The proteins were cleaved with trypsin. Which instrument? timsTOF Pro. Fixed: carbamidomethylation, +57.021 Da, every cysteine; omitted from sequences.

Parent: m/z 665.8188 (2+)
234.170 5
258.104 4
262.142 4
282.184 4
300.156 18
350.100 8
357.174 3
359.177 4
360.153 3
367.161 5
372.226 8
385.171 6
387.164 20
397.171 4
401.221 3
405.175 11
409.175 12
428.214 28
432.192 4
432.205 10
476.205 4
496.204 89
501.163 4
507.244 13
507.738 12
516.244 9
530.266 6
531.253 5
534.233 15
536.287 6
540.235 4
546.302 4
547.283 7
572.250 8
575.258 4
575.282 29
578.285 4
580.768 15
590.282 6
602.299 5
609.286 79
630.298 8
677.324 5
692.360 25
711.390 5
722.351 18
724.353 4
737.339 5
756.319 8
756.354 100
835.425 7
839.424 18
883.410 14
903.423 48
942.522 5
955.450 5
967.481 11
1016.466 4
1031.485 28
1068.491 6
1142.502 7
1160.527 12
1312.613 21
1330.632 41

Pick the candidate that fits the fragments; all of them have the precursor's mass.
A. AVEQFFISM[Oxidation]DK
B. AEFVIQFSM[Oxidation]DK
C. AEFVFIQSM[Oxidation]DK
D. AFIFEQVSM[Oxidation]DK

A, sequence AVEQFFISM[Oxidation]DK. b and y ions matched to peaks: 16 for A, 5 for B, 6 for C and 5 for D.

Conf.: almost certain, 99%
Annotated peaks: 262.142 -> y2, 300.156 -> b3, 350.100 -> int SM[Oxidation]D, 357.174 -> int VEQ, 387.164 -> int EQF-H2O, 405.175 -> int EQF, 409.175 -> y3, 428.214 -> b4, 432.205 -> y4-CH4SO, 496.204 -> y4, 507.244 -> y8-H2O 2+, 507.738 -> y8-NH3 2+, 516.244 -> y8 2+, 536.287 -> int QFFI, 547.283 -> a5, 572.250 -> y9-NH3 2+, 575.282 -> b5, 580.768 -> y9 2+, 609.286 -> y5, 630.298 -> y10 2+, 692.360 -> y6-CH4SO, 722.351 -> b6, 756.354 -> y6, 835.425 -> b7, 839.424 -> y7-CH4SO, 903.423 -> y7, 967.481 -> y8-CH4SO, 1031.485 -> y8, 1142.502 -> y9-H2O, 1160.527 -> y9, 1330.632 -> prec